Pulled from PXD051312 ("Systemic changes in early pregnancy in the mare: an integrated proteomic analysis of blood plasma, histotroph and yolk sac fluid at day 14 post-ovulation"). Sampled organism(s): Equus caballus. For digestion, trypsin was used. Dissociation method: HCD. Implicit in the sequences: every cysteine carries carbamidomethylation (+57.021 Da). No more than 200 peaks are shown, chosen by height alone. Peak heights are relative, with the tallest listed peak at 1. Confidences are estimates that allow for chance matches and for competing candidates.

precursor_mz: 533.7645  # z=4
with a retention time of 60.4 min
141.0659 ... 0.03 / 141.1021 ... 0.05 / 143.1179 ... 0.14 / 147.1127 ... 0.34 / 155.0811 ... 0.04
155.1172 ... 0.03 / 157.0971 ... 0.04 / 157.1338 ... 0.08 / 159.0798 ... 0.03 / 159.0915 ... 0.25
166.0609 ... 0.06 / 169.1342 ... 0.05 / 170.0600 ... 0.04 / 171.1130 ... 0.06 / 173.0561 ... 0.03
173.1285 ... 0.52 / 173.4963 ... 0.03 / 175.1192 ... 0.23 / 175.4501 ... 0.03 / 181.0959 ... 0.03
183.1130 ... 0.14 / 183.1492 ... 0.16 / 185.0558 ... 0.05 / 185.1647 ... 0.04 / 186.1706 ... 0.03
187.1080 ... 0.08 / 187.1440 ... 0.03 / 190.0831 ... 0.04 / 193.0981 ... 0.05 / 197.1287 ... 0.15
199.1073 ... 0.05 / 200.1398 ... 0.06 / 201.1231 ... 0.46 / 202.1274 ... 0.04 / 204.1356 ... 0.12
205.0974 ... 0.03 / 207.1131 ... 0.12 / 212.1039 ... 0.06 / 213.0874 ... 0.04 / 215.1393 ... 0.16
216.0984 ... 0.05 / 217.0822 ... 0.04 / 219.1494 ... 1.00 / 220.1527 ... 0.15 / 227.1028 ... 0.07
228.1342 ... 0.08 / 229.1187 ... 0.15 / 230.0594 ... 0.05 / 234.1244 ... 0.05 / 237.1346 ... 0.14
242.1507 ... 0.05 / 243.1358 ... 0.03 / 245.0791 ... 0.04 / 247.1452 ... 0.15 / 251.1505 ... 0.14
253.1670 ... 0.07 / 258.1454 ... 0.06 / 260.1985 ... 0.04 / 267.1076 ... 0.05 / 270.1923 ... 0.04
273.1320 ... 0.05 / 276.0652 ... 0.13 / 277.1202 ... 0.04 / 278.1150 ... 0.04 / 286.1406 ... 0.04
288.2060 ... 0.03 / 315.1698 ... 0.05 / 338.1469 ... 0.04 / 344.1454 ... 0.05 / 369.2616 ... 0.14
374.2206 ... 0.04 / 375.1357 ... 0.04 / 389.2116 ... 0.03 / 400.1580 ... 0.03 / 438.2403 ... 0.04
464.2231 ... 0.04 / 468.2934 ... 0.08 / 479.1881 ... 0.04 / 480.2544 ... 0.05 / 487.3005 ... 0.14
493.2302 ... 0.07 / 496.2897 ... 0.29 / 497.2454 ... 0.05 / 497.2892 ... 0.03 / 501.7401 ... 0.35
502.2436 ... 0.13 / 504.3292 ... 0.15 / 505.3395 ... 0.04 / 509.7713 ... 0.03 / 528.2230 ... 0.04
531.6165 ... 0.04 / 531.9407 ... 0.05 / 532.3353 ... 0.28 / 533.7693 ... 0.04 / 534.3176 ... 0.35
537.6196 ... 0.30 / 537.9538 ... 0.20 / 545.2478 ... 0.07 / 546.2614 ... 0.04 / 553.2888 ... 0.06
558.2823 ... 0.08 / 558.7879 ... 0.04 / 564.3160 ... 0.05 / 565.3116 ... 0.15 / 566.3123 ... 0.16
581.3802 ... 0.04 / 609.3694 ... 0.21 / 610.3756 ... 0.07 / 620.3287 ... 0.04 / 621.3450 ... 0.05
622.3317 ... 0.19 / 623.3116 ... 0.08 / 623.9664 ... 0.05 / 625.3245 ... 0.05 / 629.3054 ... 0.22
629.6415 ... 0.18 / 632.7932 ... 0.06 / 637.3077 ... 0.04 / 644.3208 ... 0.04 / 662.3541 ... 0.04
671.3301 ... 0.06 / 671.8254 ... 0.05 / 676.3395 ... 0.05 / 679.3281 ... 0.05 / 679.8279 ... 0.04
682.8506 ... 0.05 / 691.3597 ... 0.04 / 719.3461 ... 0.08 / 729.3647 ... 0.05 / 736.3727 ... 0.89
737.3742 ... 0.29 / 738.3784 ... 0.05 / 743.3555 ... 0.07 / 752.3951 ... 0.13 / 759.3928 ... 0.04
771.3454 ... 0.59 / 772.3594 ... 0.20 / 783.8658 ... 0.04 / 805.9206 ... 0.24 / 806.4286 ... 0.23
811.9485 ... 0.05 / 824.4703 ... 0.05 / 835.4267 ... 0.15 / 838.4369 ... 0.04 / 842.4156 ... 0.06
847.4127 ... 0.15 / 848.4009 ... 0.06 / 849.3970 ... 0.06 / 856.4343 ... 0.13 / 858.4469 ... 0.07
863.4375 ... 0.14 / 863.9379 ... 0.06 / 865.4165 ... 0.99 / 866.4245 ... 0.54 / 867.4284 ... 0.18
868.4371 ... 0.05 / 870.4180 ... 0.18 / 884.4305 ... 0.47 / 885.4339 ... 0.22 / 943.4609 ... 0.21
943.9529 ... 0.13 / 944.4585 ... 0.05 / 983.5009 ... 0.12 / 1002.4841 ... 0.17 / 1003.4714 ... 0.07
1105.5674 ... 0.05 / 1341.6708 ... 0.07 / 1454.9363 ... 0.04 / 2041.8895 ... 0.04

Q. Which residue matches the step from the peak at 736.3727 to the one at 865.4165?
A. The residue mass of glutamate (E) is 129.0426, which matches the gap of 129.0438.

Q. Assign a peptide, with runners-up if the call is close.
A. FVCDIRPEIHENYRLNG
Chance of being right: 0.99

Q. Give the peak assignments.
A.
y2-17	173.0561
y2	190.0831
a2	219.1494
a2 13C	220.1527
b2	247.1452
y3-17	286.1406
internal VCD	375.1357
y8-17^2	493.2302
internal IRPE	496.2897
internal IRPE 13C	497.2892
y8^2	501.7401
y8^2 13C	502.2436
y13^3	537.6196
y13^3 13C	537.9538
internal CDIR	545.2478
y9^2	558.2823
y9^2 13C	558.7879
y5	622.3317
y15^3	629.3054
y15^3 13C	629.6415
y11^2	671.3301
y11^2 13C	671.8254
y6-17	719.3461
y6	736.3727
y6 13C	737.3742
y6 13C2	738.3784
y13^2	805.9206
y13^2 13C	806.4286
y7-18	847.4127
y7-17	848.4009
y7-17 13C	849.3970
y14^2	863.4375
y14^2 13C	863.9379
y7	865.4165
y7 13C	866.4245
y7 13C2	867.4284
y7 13C3	868.4371
b7-18	870.4180
y15^2	943.4609
y8	1002.4841
y11	1341.6708

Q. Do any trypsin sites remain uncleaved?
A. It contains 1, located after R14.